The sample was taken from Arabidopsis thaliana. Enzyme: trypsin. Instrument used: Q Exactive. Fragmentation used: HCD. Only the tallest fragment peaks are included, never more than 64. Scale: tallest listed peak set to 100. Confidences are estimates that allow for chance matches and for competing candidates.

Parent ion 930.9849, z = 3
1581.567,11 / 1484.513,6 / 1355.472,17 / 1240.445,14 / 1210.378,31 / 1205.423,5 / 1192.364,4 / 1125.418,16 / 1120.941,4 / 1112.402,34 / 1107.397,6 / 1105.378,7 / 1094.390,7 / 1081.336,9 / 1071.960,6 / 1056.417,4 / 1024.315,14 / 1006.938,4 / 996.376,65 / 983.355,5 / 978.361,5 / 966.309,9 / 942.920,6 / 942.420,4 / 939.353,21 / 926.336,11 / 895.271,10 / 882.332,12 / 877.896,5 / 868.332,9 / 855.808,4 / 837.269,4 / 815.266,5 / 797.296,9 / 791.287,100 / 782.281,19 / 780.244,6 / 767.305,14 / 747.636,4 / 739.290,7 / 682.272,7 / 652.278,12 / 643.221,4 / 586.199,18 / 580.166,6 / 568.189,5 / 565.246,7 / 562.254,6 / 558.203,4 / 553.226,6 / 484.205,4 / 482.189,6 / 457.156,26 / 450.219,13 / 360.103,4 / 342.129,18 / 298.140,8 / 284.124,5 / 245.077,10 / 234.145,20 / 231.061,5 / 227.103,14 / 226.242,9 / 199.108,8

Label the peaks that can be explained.
199.108 -> internal EP-CO | 227.103 -> internal EP | 231.061 -> internal DD | 234.145 -> y2 | 245.077 -> internal ED | 284.124 -> b3 | 298.140 -> internal PAE | 342.129 -> internal DEP | 360.103 -> internal EDD | 450.219 -> y4 | 457.156 -> internal PEDD | 484.205 -> b5 | 553.226 -> b6-H3PO4 | 565.246 -> y5 | 580.166 -> internal PAES(+79.97)D | 586.199 -> internal PEDDE | 643.221 -> internal PEDDEG | 652.278 -> y6 | 739.290 -> b8-H3PO4 | 767.305 -> y7 | 782.281 -> y15-H2O^2 | 791.287 -> y15^2 | 837.269 -> b8 | 855.808 -> y16^2 | 868.332 -> b9-H3PO4 | 882.332 -> y8 | 939.353 -> y9 | 966.309 -> b9 | 978.361 -> y10-H2O | 983.355 -> b10-H3PO4 | 996.376 -> y10 | 1081.336 -> b10 | 1105.378 -> y21-H3PO4^2 | 1107.397 -> y11-H2O | 1112.402 -> b11-H3PO4 | 1125.418 -> y11 | 1192.364 -> b11-H2O | 1205.423 -> y23-H3PO4^2 | 1210.378 -> b11 | 1240.445 -> y12 | 1355.472 -> y13 | 1484.513 -> y14 | 1581.567 -> y15

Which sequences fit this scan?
{"DAPAES(+79.97)DAEDEPEDDEGGDDSDSESK": "99%"}

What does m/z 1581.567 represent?
That's y15 at m/z 1581.567, in other words the last 15 residues (PEDDEGGDDSDSESK), charge 1+.

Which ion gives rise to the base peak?
Ion y15^2 is the peak at m/z 791.287: the last 15 residues (PEDDEGGDDSDSESK), charge 2+.

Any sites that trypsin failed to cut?
Missed cleavages: none.